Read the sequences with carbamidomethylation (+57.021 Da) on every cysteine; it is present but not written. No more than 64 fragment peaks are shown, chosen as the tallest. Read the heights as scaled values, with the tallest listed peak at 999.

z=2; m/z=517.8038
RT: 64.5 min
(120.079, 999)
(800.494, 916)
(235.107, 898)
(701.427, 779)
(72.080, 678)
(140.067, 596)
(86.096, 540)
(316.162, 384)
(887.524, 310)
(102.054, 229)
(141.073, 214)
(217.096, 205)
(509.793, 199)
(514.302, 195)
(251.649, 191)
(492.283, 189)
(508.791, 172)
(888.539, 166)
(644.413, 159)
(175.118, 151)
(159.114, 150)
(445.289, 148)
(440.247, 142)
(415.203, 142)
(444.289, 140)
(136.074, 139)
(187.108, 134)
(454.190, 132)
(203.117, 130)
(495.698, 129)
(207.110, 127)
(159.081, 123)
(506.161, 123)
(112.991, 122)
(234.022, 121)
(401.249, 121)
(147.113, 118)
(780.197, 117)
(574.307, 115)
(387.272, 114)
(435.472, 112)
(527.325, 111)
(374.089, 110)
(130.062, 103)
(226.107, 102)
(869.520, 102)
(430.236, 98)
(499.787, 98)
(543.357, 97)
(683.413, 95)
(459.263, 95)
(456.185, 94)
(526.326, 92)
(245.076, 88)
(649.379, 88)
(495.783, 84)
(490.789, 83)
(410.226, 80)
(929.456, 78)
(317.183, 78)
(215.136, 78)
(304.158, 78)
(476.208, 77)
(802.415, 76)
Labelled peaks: 72.080 -> V immonium, 86.096 -> L/I immonium, 120.079 -> F immonium, 159.114 -> int. SV-CO, 175.118 -> y1, 187.108 -> int. SV, 207.110 -> a2, 217.096 -> b2-H2O, 235.107 -> b2, 316.162 -> b3-H2O, 387.272 -> y3, 444.289 -> y4, 508.791 -> precursor-H2O(2+), 526.326 -> y5-NH3, 543.357 -> y5, 644.413 -> y6, 683.413 -> y7-H2O, 701.427 -> y7, 800.494 -> y8, 869.520 -> y9-H2O, 887.524 -> y9
Proposed peptide: FSVGTVGVLR - firm, 99%
Mods: none | Calculated monoisotopic mass: 1033.5920 Da | Precursor error: +1.0 ppm | Intensity explained: 56% | Bonds covered: 8 of 9 | Source protein: Phosphoglycerate kinase (pgk, I3R1S1) | Residues: 334-343 | Measured neutral mass: 1033.593 Da

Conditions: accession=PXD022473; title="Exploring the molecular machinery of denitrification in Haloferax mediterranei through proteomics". The sample derives from Haloferax mediterranei ATCC 33500. Sample details: strain: R-4 (ATCC 33500); material: membrane fraction (detergent micelles); genotype: wild type; treatment: anaerobic with 50 mM nitrate (denitrifying); time: 6 days anaerobic incubation; medium: 20% salt water with 0.5% yeast extract; extract: Triton X-100 solubilised membrane proteins; method: reversed-phase peptide LC, positive ESI QTOF, Auto MS/MS. Digestion: trypsin. The fragments were produced by CID.